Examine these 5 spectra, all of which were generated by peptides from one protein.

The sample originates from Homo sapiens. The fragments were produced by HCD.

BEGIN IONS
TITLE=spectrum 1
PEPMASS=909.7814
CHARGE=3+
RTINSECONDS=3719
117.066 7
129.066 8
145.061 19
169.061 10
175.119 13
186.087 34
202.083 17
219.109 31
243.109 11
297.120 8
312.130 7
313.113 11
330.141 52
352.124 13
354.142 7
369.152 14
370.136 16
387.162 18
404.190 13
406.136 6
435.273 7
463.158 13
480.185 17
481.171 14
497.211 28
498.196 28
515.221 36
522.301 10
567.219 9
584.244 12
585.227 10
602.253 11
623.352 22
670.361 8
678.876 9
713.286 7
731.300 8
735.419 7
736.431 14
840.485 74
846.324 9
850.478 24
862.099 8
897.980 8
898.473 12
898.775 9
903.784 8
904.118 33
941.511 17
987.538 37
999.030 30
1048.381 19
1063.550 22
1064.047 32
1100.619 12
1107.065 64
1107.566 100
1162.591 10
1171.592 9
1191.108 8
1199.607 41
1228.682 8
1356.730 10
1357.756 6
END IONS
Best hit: SGGQGQSEDSDPLLQQIHNITSFIR
Est. probability: 99%
Interpreted peaks:
mz,ion
1107.566,y19^2 iso1
840.485,y14^2
1107.065,y19^2
330.141,b4
1199.607,y21^2
987.538,y8
515.221,b6
186.087,GQ internal
904.118,parent-17^3
1064.047,y18^2 iso1
999.030,y17^2
498.196,b6-17
497.211,b6-18
850.478,y7
623.352,y5
1063.550,y18^2
145.061,b2
1048.381,b11
387.162,b5
941.511,y16^2
202.083,b3
370.136,b5-17
369.152,b5-18
736.431,y6
175.119,y1
584.244,b7-18
1100.619,y9
313.113,b4-17
602.253,b7
243.109,GGQ internal
585.227,b7-17
1162.591,y20-17^2
1356.730,y11
522.301,y4
846.324,b9
678.876,y11^2
1228.682,y10
670.361,y11-17^2
903.784,parent-18^3
731.300,b8
435.273,y3
312.130,b4-18
713.286,b8-18
117.066,a2
735.419,y12^2

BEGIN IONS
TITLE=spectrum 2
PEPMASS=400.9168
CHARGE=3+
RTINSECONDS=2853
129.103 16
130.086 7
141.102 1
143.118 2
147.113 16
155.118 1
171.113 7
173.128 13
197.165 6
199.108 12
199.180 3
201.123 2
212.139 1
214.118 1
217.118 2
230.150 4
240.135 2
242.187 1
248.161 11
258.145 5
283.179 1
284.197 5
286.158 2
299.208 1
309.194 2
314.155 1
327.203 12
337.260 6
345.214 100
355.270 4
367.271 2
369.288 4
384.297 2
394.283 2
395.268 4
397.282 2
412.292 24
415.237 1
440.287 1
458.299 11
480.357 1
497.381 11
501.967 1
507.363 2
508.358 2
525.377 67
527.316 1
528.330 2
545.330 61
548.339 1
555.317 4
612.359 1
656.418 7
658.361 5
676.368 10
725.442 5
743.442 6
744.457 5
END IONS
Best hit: KLLGLMSLPTK
Est. probability: 99%
Interpreted peaks:
mz,ion
345.214,y3
525.377,b5
545.330,y5
412.292,b4
147.113,y1
129.103,y1-18
173.128,SL-28 internal
327.203,y3-18
199.108,PT internal
458.299,y4
497.381,a5
248.161,y2
676.368,y6
656.418,b6
171.113,LG internal
130.086,y1-17
743.442,b7
337.260,b3-18
658.361,y6-18
725.442,b7-18
284.197,LLG internal
395.268,b4-17
230.150,y2-18
355.270,b3
397.282,LLGL internal
384.297,a4
507.363,b5-18
394.283,b4-18
201.123,SL internal
143.118,LG-28 internal
440.287,y4-18
527.316,y5-18
415.237,LGLM internal
242.187,b2

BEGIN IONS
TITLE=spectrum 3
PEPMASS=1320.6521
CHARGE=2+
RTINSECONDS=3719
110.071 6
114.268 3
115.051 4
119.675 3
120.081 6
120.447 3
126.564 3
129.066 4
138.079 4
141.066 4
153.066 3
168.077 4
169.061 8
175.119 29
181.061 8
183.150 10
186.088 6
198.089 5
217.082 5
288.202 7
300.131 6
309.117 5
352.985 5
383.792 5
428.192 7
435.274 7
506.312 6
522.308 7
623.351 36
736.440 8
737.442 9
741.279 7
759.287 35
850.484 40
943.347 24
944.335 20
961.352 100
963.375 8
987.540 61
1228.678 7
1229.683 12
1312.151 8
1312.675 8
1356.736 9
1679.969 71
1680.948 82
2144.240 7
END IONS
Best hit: GGQGQSEDSDPLLQQIHNITSFIR
Est. probability: 99%
Interpreted peaks:
mz,ion
961.352,b10
1679.969,y14
987.540,y8
850.484,y7
623.351,y5
759.287,b8
175.119,y1
943.347,b10-18
944.335,b10-17
1356.736,y11
736.440,y6
1312.151,parent-17^2
741.279,b8-18
435.274,y3
428.192,b5
1228.678,y10
288.202,y2
522.308,y4
120.081,Imm-F
300.131,b4
186.088,GQ internal
110.071,Imm-H
217.082,SE internal
115.051,b2

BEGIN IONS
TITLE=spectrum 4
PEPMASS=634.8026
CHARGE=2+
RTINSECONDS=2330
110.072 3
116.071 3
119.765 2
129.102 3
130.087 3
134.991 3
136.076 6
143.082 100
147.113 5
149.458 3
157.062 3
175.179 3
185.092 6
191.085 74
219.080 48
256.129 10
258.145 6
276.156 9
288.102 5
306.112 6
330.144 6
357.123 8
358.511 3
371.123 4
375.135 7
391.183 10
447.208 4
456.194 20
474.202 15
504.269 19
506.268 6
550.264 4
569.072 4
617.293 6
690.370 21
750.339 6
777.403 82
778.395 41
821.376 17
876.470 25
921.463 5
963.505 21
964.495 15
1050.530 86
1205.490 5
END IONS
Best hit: SMSSVSSVLDEK
Est. probability: 99%
Interpreted peaks:
mz,ion
1050.530,y10
777.403,y7
191.085,a2
219.080,b2
876.470,y8
963.505,y9
690.370,y6
504.269,y4
474.202,b5-18
391.183,y3
276.156,y2
375.135,b4-18
306.112,b3
258.145,y2-18
147.113,y1
288.102,b3-18
129.102,y1-18
130.087,y1-17

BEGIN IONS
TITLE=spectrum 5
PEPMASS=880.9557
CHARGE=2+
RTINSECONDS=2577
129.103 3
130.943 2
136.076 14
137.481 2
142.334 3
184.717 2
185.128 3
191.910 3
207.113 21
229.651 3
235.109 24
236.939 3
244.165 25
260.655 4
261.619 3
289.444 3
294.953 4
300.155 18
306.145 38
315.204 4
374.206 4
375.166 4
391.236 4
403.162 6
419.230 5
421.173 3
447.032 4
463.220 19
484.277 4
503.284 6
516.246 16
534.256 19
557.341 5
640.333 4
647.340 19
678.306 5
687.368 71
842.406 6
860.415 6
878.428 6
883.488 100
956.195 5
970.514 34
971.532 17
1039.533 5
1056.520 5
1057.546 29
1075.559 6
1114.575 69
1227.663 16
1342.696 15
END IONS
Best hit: AYALDLGSSPVPSSTAPK
Est. probability: 99%
Interpreted peaks:
mz,ion
883.488,y9
687.368,y7
1114.575,y12
306.145,b3
970.514,y10
1057.546,y11
244.165,y2
235.109,b2
207.113,a2
534.256,b5
463.220,YALD internal
647.340,b6
300.155,ALD internal
516.246,b5-18
1227.663,y13
1342.696,y14
136.076,Imm-Y
860.415,b9-18
878.428,b9
503.284,y5
1056.520,b11-18
1039.533,y11-18
419.230,b4
315.204,y3
391.236,a4
129.103,y1-18
185.128,AL internal

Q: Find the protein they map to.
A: Rabenosyn-5 (RBSN, Q9H1K0).

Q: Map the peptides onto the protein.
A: SMSSVSSVLDEK (233-244), KLLGLMSLPTK (369-379), SGGQGQSEDSDPLLQQIHNITSFIR (447-471), GGQGQSEDSDPLLQQIHNITSFIR (448-471), AYALDLGSSPVPSSTAPK (570-587).

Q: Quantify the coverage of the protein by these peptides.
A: covered=66; length=784 residues; coverage=8%